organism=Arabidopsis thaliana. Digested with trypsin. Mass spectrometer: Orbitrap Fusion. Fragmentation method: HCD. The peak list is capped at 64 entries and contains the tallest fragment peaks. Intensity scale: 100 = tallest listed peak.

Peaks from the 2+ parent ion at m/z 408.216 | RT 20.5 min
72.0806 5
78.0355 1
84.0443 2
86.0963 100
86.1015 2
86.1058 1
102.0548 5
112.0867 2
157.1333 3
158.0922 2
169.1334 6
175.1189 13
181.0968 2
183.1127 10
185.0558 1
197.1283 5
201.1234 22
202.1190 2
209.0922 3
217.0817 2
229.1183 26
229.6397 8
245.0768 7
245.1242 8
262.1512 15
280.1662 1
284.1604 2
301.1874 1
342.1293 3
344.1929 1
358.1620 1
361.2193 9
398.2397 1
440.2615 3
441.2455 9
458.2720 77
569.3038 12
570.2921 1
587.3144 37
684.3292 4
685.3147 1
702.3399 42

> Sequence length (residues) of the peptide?
Its length is 7 residues.

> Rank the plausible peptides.
IDEPVSR - near certain, 99%

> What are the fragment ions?
imm(V) = 72.0806, imm(E-18) = 84.0443, imm(L/I) = 86.0963, imm(E) = 102.0548, imm(R-17) = 112.0867, y1-17 = 158.0922, int. PV-28 = 169.1334, y1 = 175.1189, int. PV = 197.1283, a2 = 201.1234, int. DE-28 = 217.0817, b2 = 229.1183, y4^2 = 229.6397, int. DE = 245.0768, y2-17 = 245.1242, y2 = 262.1512, int. PVS = 284.1604, int. DEP = 342.1293, y3-17 = 344.1929, b3 = 358.1620, y3 = 361.2193, y4-18 = 440.2615, y4-17 = 441.2455, y4 = 458.2720, y5-18 = 569.3038, y5-17 = 570.2921, y5 = 587.3144, y6-18 = 684.3292, y6-17 = 685.3147, y6 = 702.3399

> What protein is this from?
(thale cress) hypothetical protein (At2g30710, A0A178VNP5), residues 323 to 329.